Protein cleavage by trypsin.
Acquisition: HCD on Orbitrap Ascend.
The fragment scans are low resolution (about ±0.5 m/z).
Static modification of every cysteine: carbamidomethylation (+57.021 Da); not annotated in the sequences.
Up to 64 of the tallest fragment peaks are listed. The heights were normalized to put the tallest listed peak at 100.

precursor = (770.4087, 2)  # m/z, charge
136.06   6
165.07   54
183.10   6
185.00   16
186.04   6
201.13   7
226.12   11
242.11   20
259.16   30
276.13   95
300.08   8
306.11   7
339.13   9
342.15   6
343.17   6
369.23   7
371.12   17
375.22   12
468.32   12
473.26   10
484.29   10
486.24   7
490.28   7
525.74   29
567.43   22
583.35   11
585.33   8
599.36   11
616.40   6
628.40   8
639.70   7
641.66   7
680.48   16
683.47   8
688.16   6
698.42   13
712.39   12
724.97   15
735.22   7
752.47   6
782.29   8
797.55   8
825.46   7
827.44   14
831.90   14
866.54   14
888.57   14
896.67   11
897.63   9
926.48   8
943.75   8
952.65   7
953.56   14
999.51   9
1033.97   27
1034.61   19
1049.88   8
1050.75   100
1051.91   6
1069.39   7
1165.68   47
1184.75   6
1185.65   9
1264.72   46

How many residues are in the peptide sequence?
Its length is 14 residues.

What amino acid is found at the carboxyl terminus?
Lysine [K].

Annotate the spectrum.
y2 226.12
y3 339.13
y4 468.32
y5 567.43
y6 680.48
y8 866.54
y9 953.56
y10 1050.75
y10++ 525.74
y11 1165.68
y11++ 583.35
y12 1264.72
b2 276.13
b3 375.22
b4 490.28
b2-NH3 259.16
b4-NH3 473.26
y10 isotope 1051.91

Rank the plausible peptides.
FQVDPSGEIVELAK(+8)
Chance of being right: 99%
Lower-ranked matches: none found

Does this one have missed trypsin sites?
Missed cleavages: none.

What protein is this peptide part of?
MYG1 exonuclease (MYG1, Q9HB07), residues 254 to 267.

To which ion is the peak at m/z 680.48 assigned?
The peak at m/z 680.48 comes from y6, that is, the last 6 residues (IVELAK), charge 1+.

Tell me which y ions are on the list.
y2, y3, y4, y5, y6, y8, y9, y10, y11 and y12.